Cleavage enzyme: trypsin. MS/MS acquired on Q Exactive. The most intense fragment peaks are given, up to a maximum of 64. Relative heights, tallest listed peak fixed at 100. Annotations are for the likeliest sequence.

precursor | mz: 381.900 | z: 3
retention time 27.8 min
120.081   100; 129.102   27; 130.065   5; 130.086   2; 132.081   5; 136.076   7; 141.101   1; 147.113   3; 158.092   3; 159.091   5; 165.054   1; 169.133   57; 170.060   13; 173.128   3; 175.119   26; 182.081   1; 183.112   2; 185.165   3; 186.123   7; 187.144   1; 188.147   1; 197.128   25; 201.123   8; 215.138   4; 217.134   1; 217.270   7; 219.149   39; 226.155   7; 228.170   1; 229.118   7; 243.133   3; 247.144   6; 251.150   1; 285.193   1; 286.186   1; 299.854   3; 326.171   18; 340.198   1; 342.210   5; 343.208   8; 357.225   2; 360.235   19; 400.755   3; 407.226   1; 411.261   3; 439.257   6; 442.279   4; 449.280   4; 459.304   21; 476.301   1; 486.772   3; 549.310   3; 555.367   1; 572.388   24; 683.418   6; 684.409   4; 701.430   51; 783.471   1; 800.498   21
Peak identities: y1 +R = 175.119; y3 +GK = 360.235; y4 +V = 459.304; y5 +I = 572.388; y6 +E = 701.430; y7 +V = 800.498; y7²⁺ = 400.755; y8²⁺ +P = 449.280; y8³⁺ = 299.854; b2 +VF = 247.144; y1-NH3 = 158.092; y2-NH3 = 286.186; y3-NH3 = 343.208; y4-NH3 = 442.279; y6-H2O = 683.418; y6-NH3 = 684.409; y6-H2O²⁺ = 342.210; y7-NH3 = 783.471; a2 = 219.149; int(PV-CO) = 169.133; int(GK) = 186.123; int(PV) = 197.128; int(VE-CO) = 201.123; int(EI-CO) = 215.138; int(VE) = 229.118; int(EI) = 243.133; int(VGK) = 285.193; int(PVE) = 326.171; int(PVEI) = 439.257; imm. F = 120.081
Proposed peptide: VFPVEIVGKR (confidence 0.99)
PTMs: none
Chemical formula: C54H90N14O13
Explained intensity: 81%
Neutral mass: 1142.678 Da
Order taken from the database: V1-F2, G8-K9